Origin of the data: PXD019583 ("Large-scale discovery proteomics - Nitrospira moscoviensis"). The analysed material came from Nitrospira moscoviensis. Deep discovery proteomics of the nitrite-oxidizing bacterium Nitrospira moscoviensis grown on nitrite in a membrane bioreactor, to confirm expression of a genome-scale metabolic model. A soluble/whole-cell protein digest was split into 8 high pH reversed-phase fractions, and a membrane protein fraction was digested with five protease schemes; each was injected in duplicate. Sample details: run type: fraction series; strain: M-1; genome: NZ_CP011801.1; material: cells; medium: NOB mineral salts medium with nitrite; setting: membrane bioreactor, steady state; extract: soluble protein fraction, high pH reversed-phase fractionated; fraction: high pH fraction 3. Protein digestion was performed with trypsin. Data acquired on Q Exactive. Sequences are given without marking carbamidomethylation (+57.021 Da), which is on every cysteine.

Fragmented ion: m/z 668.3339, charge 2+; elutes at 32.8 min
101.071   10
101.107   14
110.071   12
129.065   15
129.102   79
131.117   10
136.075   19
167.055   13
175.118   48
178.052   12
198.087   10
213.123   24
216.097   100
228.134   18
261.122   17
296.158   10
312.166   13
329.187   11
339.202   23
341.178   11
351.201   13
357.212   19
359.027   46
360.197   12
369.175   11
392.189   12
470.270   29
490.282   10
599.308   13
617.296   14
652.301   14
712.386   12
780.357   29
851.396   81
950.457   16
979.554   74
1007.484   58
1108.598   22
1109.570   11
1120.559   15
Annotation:
101.071 → imm. Q
136.075 → imm. Y
175.118 → y1
198.087 → b2-H2O
216.097 → b2
228.134 → int NL
360.197 → y3
369.175 → b4-NH3
617.296 → y5
780.357 → y6
851.396 → y7
950.457 → y8
1007.484 → y9
1120.559 → y10
Likeliest peptide: TNLGVAYQEQGR
Confidence: 0.99
PTMs: none; Monoisotopic mass: 1334.6579 Da; Precursor error: -3.5 ppm; Intensity explained: 45%; Bond coverage: 8 of 11; Protein: Uncharacterized protein (NITMOv2_4861, A0A0K2GK44); Protein's organism: Nitrospira moscoviensis; Residues whose order the peaks leave open: T1-N2, Q8-E9, Q10-G11
Likely interfering peptide: KVEPGLLEPTPR [z=2] - b3 357.212, y4 470.270, y5 599.308, y9 979.554, y10 1108.598